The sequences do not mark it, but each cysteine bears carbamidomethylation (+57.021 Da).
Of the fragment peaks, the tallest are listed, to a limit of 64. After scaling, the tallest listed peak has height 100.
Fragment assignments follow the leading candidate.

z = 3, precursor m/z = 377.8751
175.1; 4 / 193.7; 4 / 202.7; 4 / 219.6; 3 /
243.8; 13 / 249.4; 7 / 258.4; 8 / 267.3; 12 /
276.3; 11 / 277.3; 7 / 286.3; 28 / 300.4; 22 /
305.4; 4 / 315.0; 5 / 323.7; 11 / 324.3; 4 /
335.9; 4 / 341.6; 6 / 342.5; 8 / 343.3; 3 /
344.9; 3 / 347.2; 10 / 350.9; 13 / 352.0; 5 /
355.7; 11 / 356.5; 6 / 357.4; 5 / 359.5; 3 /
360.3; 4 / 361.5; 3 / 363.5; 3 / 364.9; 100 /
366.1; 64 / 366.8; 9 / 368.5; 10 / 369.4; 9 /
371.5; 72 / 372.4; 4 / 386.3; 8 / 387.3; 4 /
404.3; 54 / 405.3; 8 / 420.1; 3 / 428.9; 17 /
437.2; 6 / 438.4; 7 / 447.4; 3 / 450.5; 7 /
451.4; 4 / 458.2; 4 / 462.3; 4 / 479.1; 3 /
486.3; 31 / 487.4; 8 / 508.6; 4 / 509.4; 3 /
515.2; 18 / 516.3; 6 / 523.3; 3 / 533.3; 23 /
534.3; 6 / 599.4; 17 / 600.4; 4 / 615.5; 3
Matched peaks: b6 2+ at 364.9, y3 at 404.3, b4 at 486.3, y4 at 533.3, b5 2+ at 300.4, b7 2+ at 428.9, b5 at 599.4, b4 2+ at 243.8, y4 2+ at 267.3, y2 at 276.3, y5 2+ at 323.7, b4 iso1 at 487.4, y3 iso1 at 405.3, y4 iso1 at 534.3, b5 iso1 at 600.4, y1 at 175.1
Peptide call: SRIEIEQTR (prob. 99%)
Chemical formula: C46H82N16O17 | Intensity explained: 45% | Backbone bonds with an ion: 5 of 8 | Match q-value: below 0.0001 | Neutral mass: 1130.603 Da

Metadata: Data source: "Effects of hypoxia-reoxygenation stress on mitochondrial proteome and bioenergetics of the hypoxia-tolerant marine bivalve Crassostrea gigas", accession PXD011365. The sample was prepared from Magallana gigas. Sample details: material: gill mitochondria; extract: phosphoprotein-enriched mitochondrial proteins. enzyme=trypsin. Fragments were measured at unit resolution, so match them within 0.5 m/z.